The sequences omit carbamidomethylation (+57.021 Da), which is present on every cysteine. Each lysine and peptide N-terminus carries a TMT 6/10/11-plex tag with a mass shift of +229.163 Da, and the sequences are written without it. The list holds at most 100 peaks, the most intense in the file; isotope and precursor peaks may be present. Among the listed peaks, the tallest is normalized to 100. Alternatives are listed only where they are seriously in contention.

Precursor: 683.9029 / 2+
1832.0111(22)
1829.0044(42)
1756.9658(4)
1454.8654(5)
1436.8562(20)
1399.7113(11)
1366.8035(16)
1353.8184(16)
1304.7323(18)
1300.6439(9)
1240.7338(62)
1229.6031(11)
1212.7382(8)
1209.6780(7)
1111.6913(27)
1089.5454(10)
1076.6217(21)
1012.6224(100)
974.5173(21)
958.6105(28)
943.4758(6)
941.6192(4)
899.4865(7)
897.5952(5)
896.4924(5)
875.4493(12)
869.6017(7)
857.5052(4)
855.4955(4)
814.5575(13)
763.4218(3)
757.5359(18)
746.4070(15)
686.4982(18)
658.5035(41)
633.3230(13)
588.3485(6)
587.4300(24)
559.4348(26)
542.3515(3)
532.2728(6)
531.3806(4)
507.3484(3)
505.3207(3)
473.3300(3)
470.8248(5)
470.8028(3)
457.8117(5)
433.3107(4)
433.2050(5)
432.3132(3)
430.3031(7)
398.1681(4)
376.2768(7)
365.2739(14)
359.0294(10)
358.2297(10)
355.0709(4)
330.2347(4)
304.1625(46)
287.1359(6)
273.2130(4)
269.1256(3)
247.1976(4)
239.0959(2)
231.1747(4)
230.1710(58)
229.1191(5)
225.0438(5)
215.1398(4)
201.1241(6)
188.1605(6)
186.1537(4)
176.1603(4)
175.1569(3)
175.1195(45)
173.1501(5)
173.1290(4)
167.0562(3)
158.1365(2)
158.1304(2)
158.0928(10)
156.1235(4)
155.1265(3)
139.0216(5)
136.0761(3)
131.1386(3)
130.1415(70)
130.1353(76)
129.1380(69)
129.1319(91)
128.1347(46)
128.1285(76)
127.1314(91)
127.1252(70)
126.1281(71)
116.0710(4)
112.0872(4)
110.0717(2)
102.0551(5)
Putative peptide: QIYEVEK [fairly confident, 90%]
Chemical formula: C57[13C]8H105N11[15N]2O18
Calculated mass: 1365.7910 Da
Share of listed intensity explained: 45%
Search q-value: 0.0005
From protein: Large ribosomal subunit protein uL1m (MRPL1, Q9BYD6)
Residues: 95-101
Protein's organism: Homo sapiens
Ions assigned:
y1: 376.2768
y2: 505.3207
y5: 896.4924
b1: 358.2297
b4: 763.4218
a1: 330.2347
parent: 1366.8035
E immonium: 102.0551
Y immonium: 136.0761
intact tag: 230.1710
reporter: 126.1281
reporter: 127.1252
reporter: 127.1314
reporter: 128.1285
reporter: 128.1347
reporter: 129.1319
reporter: 129.1380
reporter: 130.1353
reporter: 130.1415
reporter: 131.1386
intact tag 13C: 231.1747

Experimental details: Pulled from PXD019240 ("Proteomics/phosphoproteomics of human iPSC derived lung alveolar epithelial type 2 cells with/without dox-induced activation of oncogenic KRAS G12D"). The biological material was derived from Homo sapiens. Experimental condition: strain: iPSC line with NKX2-1 GFP and SFTPC tdTomato reporters; material: iPSC-derived alveolar epithelial type 2 cells; genotype: doxycycline-inducible KRAS G12D in AAVS1; extract: whole proteome; tmt mix: doxycycline vs vehicle. The peptides come from proteins digested with trypsin. Measured on Q Exactive HF-X. The software merged each recognised isotope cluster into one peak at charge 1.